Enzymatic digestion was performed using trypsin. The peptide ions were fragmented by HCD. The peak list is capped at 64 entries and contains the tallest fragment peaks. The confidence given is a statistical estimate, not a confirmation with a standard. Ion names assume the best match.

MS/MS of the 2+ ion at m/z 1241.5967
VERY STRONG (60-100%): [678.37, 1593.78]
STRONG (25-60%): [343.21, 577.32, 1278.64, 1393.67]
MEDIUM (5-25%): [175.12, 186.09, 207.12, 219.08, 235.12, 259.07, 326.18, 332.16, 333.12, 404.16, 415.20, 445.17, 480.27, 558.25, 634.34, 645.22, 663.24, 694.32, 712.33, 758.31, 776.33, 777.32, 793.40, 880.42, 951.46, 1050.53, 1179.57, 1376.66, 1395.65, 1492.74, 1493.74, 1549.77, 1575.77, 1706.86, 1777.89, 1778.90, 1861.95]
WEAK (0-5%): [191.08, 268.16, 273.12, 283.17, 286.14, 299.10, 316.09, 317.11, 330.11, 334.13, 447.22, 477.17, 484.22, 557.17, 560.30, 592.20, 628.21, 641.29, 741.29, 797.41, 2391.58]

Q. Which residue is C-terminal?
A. Residue: arginine (R).

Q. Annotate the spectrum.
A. 175.12 -> y1 | 343.21 -> y3 | 480.27 -> y4 | 577.32 -> y5 | 678.37 -> y6 | 793.40 -> y7 | 880.42 -> y8 | 951.46 -> y9 | 1050.53 -> y10 | 1179.57 -> y11 | 1278.64 -> y12 | 1393.67 -> y13 | 1492.74 -> y14 | 1593.78 -> y15 | 1706.86 -> y16 | 1777.89 -> y17 | 286.14 -> b3 | 558.25 -> b6 | 776.33 -> b8 | 326.18 -> y3-NH3 | 560.30 -> y5-NH3 | 1376.66 -> y13-NH3 | 1575.77 -> y15-H2O | 641.29 -> b7-CH4SO | 712.33 -> b8-CH4SO | 758.31 -> b8-H2O | 186.09 -> GQ internal | 191.08 -> M[Oxidation]A-CO internal | 207.12 -> PH-CO internal | 219.08 -> M[Oxidation]A internal | 235.12 -> PH internal | 273.12 -> SGQ internal | 317.11 -> DGSG internal | 332.16 -> M[Oxidation]AI internal | 333.12 -> GQM[Oxidation] internal | 404.16 -> GQM[Oxidation]A internal | 1493.74 -> y14 isotope | 1778.90 -> y17 isotope

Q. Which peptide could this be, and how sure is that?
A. IDGSGQM[Oxidation]AITVDVEVASDTPHPAR (prob. 99%)

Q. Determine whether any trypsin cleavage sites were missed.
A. Missed sites: 0.